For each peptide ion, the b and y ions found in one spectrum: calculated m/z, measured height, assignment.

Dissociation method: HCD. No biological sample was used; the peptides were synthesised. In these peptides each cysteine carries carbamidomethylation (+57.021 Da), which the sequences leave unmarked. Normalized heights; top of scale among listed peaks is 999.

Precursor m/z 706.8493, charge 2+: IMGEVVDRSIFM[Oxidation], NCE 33
    Ion at 166.053, int. 839 y1
    Ion at 245.132, int. 639 b2
    Ion at 302.153, int. 350 b3
    Ion at 313.122, int. 899 y2
    Ion at 426.206, int. 20 y3
    Ion at 431.196, int. 230 b4
    Ion at 494.250, int. 20 b9(2+)
    Ion at 513.238, int. 20 y4
    Ion at 530.264, int. 50 b5
    Ion at 629.333, int. 10 b6
    Ion at 650.307, int. 10 y11(2+)
    Ion at 669.339, int. 170 y5
    Ion at 784.366, int. 370 y6
    Ion at 883.434, int. 749 y7
    Ion at 900.461, int. 50 b8
    Ion at 982.503, int. 460 y8
    Ion at 987.493, int. 190 b9
    Ion at 1100.577, int. 220 b10
    Ion at 1111.545, int. 100 y9
    Ion at 1168.567, int. 999 y10
    Ion at 1247.645, int. 120 b11
    Ion at 1299.607, int. 200 y11

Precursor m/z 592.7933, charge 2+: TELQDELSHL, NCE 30
    Ion at 132.102, int. 20 y1
    Ion at 231.098, int. 999 b2
    Ion at 269.161, int. 240 y2
    Ion at 344.182, int. 140 b3
    Ion at 356.193, int. 240 y3
    Ion at 357.177, int. 40 y6(2+)
    Ion at 421.206, int. 50 y7(2+)
    Ion at 472.240, int. 20 b4
    Ion at 477.748, int. 140 y8(2+)
    Ion at 527.246, int. 20 b9(2+)
    Ion at 542.269, int. 10 y9(2+)
    Ion at 587.267, int. 10 b5
    Ion at 598.320, int. 130 y5
    Ion at 713.346, int. 549 y6
    Ion at 841.405, int. 360 y7
    Ion at 954.489, int. 699 y8
    Ion at 1083.532, int. 30 y9

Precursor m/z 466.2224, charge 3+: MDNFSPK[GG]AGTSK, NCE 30
    Ion at 147.113, int. 260 y1
    Ion at 234.145, int. 190 y2
    Ion at 247.075, int. 190 b2
    Ion at 335.193, int. 90 y3
    Ion at 361.118, int. 270 b3
    Ion at 392.214, int. 410 y4
    Ion at 401.725, int. 999 y7(2+)
    Ion at 445.241, int. 250 y8(2+)
    Ion at 463.251, int. 909 y5
    Ion at 508.186, int. 140 b4
    Ion at 518.775, int. 130 y9(2+)
    Ion at 575.796, int. 40 y10(2+)
    Ion at 595.218, int. 160 b5
    Ion at 633.310, int. 110 y11(2+)
    Ion at 705.389, int. 190 y6
    Ion at 802.442, int. 719 y7
    Ion at 889.474, int. 330 y8
    Ion at 1036.542, int. 70 y9